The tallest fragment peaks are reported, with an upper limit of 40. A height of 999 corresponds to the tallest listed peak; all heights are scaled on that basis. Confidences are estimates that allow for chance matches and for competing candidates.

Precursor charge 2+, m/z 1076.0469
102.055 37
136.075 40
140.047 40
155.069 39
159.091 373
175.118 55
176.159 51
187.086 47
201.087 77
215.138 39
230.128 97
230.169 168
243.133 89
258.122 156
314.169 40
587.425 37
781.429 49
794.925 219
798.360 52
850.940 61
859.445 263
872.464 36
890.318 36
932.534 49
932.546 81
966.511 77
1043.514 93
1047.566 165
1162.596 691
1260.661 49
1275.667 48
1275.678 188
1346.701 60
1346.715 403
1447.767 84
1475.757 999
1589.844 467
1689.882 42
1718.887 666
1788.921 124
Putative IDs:
1. (+229.16)-K(+229.16)TEDDDLAELEAWAS - almost certain, 99%
Modified residues: a TMT 6/10/11-plex tag on the N-terminus and a TMT 6/10/11-plex tag on K1
Precursor error: +0.4 ppm
Share of listed intensity explained: 69%
Protein match: Charged multivesicular body protein 4b (NEMVEDRAFT_v1g239385, A7RMK0)
Position in protein: 201-215
Protein's organism: Nematostella vectensis
Neutral mass: 2150.079 Da
Order taken from the database: T2-D4, W13-S15
Matched peaks:
m/z 1475.76: b9
m/z 1162.60: b6
m/z 1346.72: b8
m/z 159.09: imm(W)
m/z 859.45: b11^2+
m/z 794.93: b10^2+
m/z 1275.68: b7
m/z 230.17: tag ion
m/z 1047.57: b5
m/z 258.12: internal-AW
m/z 1788.92: b12
m/z 230.13: internal-AW-CO
m/z 243.13: internal-EL
m/z 1447.77: a9
m/z 932.55: b4
m/z 201.09: internal-AE
m/z 850.94: b11-NH3^2+
m/z 314.17: internal-LAE
m/z 215.14: internal-EL-CO
m/z 587.43: b1
m/z 102.06: imm(E)

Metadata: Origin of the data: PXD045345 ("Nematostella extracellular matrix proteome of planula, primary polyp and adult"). Organism: Nematostella vectensis. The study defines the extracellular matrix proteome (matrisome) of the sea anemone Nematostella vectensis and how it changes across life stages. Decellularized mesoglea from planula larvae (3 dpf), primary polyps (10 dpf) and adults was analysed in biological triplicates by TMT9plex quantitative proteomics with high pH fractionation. Sample conditions: material: decellularized mesoglea (extracellular matrix). Proteolysis was carried out with trypsin. Spectra from Q Exactive.